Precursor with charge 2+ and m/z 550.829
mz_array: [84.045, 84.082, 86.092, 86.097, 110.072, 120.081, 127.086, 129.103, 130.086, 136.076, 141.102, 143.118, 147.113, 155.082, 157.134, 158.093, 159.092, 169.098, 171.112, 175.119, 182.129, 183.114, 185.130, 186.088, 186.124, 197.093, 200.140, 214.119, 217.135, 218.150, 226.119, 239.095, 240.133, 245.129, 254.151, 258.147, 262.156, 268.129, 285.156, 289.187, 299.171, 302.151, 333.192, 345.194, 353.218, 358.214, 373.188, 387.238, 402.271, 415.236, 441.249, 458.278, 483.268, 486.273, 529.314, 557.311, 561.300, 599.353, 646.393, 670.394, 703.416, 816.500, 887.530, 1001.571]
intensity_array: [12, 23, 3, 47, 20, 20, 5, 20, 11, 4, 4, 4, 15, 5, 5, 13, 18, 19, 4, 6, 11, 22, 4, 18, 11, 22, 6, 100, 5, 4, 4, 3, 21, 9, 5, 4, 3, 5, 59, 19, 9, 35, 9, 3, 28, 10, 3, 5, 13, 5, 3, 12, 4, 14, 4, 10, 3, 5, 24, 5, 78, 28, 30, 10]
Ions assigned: y1 +K at 147.113, y2 +A at 218.150, y3 +A at 289.187, y4 +L at 402.271, y6 +PF at 646.393, y7 +G at 703.416, y8 +L at 816.500, y9 +A at 887.530, y10 +N at 1001.571, b2 +VN at 214.119, b3 +A at 285.156, y1-18 at 129.103, y1-17 at 130.086, y2-18 at 200.140, b2-17 at 197.093, b3-17 at 268.129, a2 at 186.124, int GP-28 at 127.086, int LG-28 at 143.118, int GP at 155.082, int AL-28 at 157.134, int NA-28 at 158.093, int LG at 171.112, int AL at 185.130, int NA at 186.088, int PF-28 at 217.135, int PF at 245.129, int NAL at 299.171, int GPF at 302.151, int PFL at 358.214, int LGPF at 415.236, immonium K-17 at 84.082, immonium L/I at 86.097, immonium F at 120.081
Best candidate: VNALGPFLAAK
Est. probability: 0.99
PTMs: none; Calculated monoisotopic mass: 1099.6390 Da; Share of listed intensity explained: 72%; Bonds covered: 9 of 10; Source protein: Uncharacterized protein (SMACR_04100, A0A8S8ZIG9); Protein positions: 153-163; Neutral mass: 1099.643 Da; Order taken from the database: P6-F7

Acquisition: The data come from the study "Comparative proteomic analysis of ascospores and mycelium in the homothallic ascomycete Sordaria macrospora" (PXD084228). In terms of species, the sample is from Sordaria macrospora. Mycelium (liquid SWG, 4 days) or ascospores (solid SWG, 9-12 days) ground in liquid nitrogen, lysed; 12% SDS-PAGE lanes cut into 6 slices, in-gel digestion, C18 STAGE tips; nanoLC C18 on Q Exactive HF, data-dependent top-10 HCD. Recorded for this sample: genotype: wild type; medium: SWG medium. The digestion used trypsin. For these measurements the instrument was Q Exactive HF and fragmentation was done by HCD.